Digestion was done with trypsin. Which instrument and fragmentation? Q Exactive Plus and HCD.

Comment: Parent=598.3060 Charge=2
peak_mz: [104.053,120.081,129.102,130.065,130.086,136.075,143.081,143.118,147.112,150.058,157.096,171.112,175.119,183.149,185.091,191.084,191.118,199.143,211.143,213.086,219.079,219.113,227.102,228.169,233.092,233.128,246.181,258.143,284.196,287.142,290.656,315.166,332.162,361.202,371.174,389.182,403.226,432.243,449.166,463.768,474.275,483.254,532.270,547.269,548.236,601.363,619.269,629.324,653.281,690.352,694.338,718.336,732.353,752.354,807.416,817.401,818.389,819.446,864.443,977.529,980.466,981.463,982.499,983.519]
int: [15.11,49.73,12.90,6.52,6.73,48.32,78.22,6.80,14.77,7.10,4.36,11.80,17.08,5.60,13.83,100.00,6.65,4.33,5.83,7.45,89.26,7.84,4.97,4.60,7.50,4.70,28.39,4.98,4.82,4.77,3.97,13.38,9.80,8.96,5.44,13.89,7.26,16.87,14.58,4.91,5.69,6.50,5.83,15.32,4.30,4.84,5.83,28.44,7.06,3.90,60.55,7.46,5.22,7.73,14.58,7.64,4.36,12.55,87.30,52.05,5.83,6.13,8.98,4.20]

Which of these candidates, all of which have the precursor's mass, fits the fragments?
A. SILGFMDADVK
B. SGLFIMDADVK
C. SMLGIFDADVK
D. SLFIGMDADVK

C, which is SMLGIFDADVK.

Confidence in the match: very high, 99%
Fragment ions: y_1+ at 147.112, y_2+ at 246.181, y_3+ at 361.202, y_4+ at 432.243, y_5+ at 547.269, y_6+ at 694.338, y_7+ at 807.416, y_8+ at 864.443, y_9+ at 977.529, b_2+ at 219.079, b_3+ at 332.162, b_4+ at 389.182, y_1-H2O+ at 129.102, y_1-NH3+ at 130.086, y_2-H2O+ at 228.169, b_4-H2O+ at 371.174, a_2+ at 191.084, internal LG-CO at 143.118, internal LG at 171.112, internal LGI at 284.196, internal FDAD at 449.166, imm(M) at 104.053, imm(F) at 120.081